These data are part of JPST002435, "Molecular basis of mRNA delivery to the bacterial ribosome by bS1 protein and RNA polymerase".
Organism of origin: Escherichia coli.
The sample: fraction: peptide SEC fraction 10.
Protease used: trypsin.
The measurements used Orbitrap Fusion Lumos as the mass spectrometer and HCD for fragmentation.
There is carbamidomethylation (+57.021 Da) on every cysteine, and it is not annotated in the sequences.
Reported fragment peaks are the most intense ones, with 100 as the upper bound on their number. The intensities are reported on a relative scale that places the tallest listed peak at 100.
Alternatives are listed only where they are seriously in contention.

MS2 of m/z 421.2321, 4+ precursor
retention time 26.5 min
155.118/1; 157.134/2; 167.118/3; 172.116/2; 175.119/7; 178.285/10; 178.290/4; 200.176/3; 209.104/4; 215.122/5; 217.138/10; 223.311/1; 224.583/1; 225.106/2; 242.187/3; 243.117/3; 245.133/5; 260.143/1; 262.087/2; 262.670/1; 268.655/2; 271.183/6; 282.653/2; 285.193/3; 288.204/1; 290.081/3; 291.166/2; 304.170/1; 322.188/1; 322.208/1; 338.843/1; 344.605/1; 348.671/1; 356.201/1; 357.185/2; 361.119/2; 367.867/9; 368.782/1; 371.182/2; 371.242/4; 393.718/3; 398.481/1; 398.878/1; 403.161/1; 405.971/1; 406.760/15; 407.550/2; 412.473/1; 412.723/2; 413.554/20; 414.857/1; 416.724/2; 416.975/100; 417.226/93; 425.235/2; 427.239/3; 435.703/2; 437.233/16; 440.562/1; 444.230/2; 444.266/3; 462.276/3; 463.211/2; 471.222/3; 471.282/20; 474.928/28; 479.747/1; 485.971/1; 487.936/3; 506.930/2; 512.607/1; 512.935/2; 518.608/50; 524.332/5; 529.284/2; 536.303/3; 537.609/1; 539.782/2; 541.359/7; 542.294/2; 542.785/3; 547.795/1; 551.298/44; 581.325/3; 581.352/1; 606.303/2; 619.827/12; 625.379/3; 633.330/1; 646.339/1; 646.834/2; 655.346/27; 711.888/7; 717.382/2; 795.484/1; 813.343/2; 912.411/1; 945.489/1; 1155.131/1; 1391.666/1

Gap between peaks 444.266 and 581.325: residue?
Difference 137.059, in line with histidine (H) (residue mass 137.059).

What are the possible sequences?
KMLAHCEAVTPIRR
Confidence in the match: secure
Other contenders: nothing close

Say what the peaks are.
y1: 175.12
int. AH: 209.10
int. ML-CO: 217.14
b2-NH3: 243.12
int. ML: 245.13
b2: 260.14
int. CE-CO: 262.09
y4-NH3^2: 262.67
y4^2: 271.18
b5-NH3^2: 282.65
int. CE: 290.08
b5^2: 291.17
int. LAH: 322.19
b3-NH3: 356.20
int. CEA: 361.12
y9^3: 367.87
b6^2: 371.18
y6^2: 371.24
y7^2: 406.76
y10^3: 413.55
p-NH3^4: 416.98
p-NH3^4+i: 417.23
b4-NH3: 427.24
b7^2: 435.70
y11^3: 437.23
b4: 444.27
y8-H2O^2: 462.28
b8^2: 471.22
y8^2: 471.28
y12^3: 474.93
y13^3: 518.61
y4-NH3: 524.33
y4: 541.36
y9-H2O^2: 542.29
y9-NH3^2: 542.79
y9^2: 551.30
b5: 581.33
y10^2: 619.83
y5-NH3: 625.38
y11-H2O^2: 646.34
y11-NH3^2: 646.83
y11^2: 655.35
y12^2: 711.89
y7-NH3: 795.48

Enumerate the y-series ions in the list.
y1, y4, y6, y7, y8, y9, y10, y11, y12 and y13.

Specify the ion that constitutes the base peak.
The peak at m/z 416.975 is the ion p-NH3^4, which here means the whole peptide after loss of ammonia.

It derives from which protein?
Enoyl-[acyl-carrier-protein] reductase [NADH] FabI (fabI, P0AEK5), residues 205 to 218.